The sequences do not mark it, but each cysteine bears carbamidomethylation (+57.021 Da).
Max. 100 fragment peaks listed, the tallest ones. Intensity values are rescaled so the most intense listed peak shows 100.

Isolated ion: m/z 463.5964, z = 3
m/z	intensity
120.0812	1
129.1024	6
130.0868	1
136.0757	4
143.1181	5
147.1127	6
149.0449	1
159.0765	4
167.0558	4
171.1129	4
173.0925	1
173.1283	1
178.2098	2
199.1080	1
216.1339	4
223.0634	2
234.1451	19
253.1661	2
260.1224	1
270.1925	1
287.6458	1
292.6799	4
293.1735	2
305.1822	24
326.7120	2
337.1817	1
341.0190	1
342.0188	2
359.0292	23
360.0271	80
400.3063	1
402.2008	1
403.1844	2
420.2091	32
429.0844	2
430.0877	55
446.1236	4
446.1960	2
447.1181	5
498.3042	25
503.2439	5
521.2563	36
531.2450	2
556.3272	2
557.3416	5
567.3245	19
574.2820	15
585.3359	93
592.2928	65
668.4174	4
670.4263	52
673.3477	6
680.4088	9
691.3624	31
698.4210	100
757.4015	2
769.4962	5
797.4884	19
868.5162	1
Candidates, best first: {"LRIDSIVATN(deam)ASK": "99%"}
Molecular formula: C59H105N17O21
Share of listed intensity explained: 74%
Cleavages seen: 10 of 12
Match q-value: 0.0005
Interpreted peaks: y(1)+ +K 147.11; y(2)+ +S 234.15; y(3)+ +A 305.18; y(4)+ +N(deam) 420.21; y(5)+ +T 521.26; y(6)+ +A 592.29; y(7)+ +V 691.36; b(2)+ +LR 270.19; b(4)+ +ID 498.30; b(5)+ +S 585.34; b(5)++ 293.17; b(6)+ +I 698.42; b(7)+ +V 797.49; y(1)-H2O+ 129.10; y(1)-NH3+ 130.09; y(2)-H2O+ 216.13; y(4)-H2O+ 402.20; y(4)-NH3+ 403.18; y(5)-H2O+ 503.24; y(6)-H2O+ 574.28; y(6)-H2O++ 287.65; y(7)-H2O+ 673.35; y(7)-H2O++ 337.18; b(2)-NH3+ 253.17; b(5)-H2O+ 567.32; b(6)-H2O+ 680.41; a(5)+ 557.34; a(6)+ 670.43; a(7)+ 769.50; int(VA-CO) 143.12; int(AS) 159.08; int(VA) 171.11; int(AT) 173.09

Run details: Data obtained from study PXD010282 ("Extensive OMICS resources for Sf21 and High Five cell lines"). The study covers Spodoptera frugiperda and Trichoplusia ni. The sample: strain: High Five; material: cells; extract: tryptic peptides, high pH reversed-phase prefractionated; method: MaxQuant Andromeda peak list, HCD FTMS. Digestion enzyme: trypsin. Multiply charged fragments may be listed at their singly charged m/z, since the data were charge-deconvoluted.